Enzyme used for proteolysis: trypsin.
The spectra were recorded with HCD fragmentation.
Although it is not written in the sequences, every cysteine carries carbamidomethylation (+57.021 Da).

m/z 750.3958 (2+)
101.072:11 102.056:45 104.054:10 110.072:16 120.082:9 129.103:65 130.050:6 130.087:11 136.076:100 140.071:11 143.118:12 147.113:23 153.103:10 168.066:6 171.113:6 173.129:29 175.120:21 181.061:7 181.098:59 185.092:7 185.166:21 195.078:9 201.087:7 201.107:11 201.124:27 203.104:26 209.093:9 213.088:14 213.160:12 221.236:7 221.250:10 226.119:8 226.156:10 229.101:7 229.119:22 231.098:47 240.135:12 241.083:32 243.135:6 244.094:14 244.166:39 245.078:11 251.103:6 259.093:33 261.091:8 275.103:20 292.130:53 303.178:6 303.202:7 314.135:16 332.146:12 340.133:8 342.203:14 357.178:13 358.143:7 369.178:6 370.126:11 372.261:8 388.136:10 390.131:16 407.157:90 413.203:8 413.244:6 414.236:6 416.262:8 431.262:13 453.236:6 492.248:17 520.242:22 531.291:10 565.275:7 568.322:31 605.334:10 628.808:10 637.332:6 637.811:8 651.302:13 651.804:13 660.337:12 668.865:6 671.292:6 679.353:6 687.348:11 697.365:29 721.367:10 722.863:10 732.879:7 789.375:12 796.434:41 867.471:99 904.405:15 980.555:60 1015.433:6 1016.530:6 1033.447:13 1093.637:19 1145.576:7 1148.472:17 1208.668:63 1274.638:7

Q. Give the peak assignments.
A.
- imm(Y), 136.076
- y8, 867.471
- b3, 407.157
- y1-H2O, 129.103
- y11, 1208.668
- y9, 980.555
- b2, 292.130
- imm(E), 102.056
- y7, 796.434
- y5, 568.322
- y6, 697.365
- DL-CO internal, 201.124
- y1, 147.113
- DL internal, 229.119
- b4, 520.242
- b2-NH3, 275.103
- y10, 1093.637
- a4, 492.248
- imm(H), 110.072
- b3-NH3, 390.131
- QD internal, 244.094
- DLL internal, 342.203
- y4, 431.262
- QDL internal, 357.178
- AV-CO internal, 143.118
- imm(Q), 101.072
- y1-NH3, 130.087
- y3, 303.202
- y6-H2O, 679.353
- AV internal, 171.113
- y12++, 668.865
- y4-NH3, 414.236
- DLLA internal, 413.244

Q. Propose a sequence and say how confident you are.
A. YQDLLAVEHQGVK
Confidence in the match: 0.99
Lower-ranked matches: none found